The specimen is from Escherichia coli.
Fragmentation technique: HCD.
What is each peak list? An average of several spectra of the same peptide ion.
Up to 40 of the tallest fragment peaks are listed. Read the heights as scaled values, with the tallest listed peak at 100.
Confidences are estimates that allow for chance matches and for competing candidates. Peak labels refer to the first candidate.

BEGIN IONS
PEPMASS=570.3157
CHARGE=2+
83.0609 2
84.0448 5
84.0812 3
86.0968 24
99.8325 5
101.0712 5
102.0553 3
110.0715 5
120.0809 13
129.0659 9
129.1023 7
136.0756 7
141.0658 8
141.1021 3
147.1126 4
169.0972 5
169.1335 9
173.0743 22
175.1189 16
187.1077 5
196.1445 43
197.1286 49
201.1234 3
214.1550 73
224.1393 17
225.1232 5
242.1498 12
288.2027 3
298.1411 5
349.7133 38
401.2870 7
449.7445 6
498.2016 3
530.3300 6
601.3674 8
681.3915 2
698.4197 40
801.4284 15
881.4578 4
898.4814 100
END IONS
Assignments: 84.04 (imm(E-H2O)) | 86.10 (imm(L/I)) | 101.07 (a1) | 102.06 (imm(E)) | 141.10 (internal PA-CO) | 169.10 (internal PA) | 175.12 (y1) | 214.16 (a2) | 224.14 (b2-H2O) | 225.12 (b2-NH3) | 242.15 (b2) | 288.20 (y2) | 298.14 (internal PAE) | 349.71 (y6^2) | 401.29 (y3) | 449.74 (y8^2) | 498.20 (internal PCPAE) | 530.33 (y4) | 601.37 (y5) | 681.39 (y6-NH3) | 698.42 (y6) | 801.43 (y7) | 881.46 (y8-NH3) | 898.48 (y8)
Proposed peptide: QLPCPAELLR - 0.99
PTMs: none; Molecular formula: C50H86N14O14S; Calculated monoisotopic mass: 1138.6169 Da